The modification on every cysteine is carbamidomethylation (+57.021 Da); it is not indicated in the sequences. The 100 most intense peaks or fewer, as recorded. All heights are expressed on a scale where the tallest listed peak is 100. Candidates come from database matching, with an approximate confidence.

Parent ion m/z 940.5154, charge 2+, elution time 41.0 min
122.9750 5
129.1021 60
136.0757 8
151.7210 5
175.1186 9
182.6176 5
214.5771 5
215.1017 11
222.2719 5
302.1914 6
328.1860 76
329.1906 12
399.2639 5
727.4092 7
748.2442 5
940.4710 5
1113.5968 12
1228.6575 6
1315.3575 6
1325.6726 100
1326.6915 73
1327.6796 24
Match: VDLVKPDAAVAQQEQIR
Confidence: 90%
Could also be: -
Elemental formula: C81H138N24O27 | Monoisotopic mass: 1879.0163 Da | Precursor mass error: -0.0 ppm | Backbone bonds with an ion: 5 of 16 | Source protein: protein-synthesizing GTPase (PHATRDRAFT_42307, B7GB16) | Protein positions: 175-191 | Neutral mass: 1879.016 Da | Order not fixed by the main ion series: V1-D2, V4-K5, P6-D7, A8-I16
Peak annotations: 175.1186 [y1]; 1113.5968 [y10]; 1325.6726 [y12]; 215.1017 [b2]; 328.1860 [b3]; 329.1906 [b3 isotope]

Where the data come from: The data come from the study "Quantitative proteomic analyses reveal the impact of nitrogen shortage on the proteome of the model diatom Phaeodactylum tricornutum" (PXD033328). This sample is of Phaeodactylum tricornutum origin. Conditions of this sample: strain: Pt1 CCMP2561; material: cells; time: 7 days. Proteolytic enzyme: trypsin. Mass spectrometer Q Exactive HF, fragmentation HCD.